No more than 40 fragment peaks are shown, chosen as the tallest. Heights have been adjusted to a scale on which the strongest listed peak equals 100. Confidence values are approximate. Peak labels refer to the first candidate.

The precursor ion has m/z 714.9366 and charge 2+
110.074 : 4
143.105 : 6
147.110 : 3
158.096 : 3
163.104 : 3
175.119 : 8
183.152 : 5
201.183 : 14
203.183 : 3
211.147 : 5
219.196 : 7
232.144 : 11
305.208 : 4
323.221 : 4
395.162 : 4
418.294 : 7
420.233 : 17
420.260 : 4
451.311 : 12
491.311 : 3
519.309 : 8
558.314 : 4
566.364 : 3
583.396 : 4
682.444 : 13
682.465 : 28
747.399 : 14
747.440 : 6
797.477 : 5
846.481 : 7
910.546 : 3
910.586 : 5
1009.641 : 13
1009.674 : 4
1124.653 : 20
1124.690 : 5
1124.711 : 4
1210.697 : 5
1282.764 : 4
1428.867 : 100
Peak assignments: y1+ 175.119 | y5+ 583.396 | y6+ 682.465 | y7+ 797.477 | y8+ 910.586 | y9+ 1009.641 | b1+ 420.233 | b2+ 519.309 | b5+ 846.481 | y1-NH3+ 158.096 | y5-NH3+ 566.364 | a2+ 491.311 | prec+ 1428.867
Ranked matches:
#1 [+304.2054]-DVIDVPLVVR (99%)
Calculated mass: 1427.8655 Da
Error: -4.8 ppm
Share of listed intensity explained: 53%
Measured neutral mass: 1427.859 Da

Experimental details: Organism: Arachis hypogaea. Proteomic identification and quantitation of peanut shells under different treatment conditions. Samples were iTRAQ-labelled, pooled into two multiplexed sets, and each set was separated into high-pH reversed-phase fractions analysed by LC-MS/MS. Sample details: run type: fraction series; material: shell; extract: high-pH reversed-phase peptide fraction; itraq channels: mixed treatment conditions. Proteolysis: trypsin. The data come from TripleTOF 5600.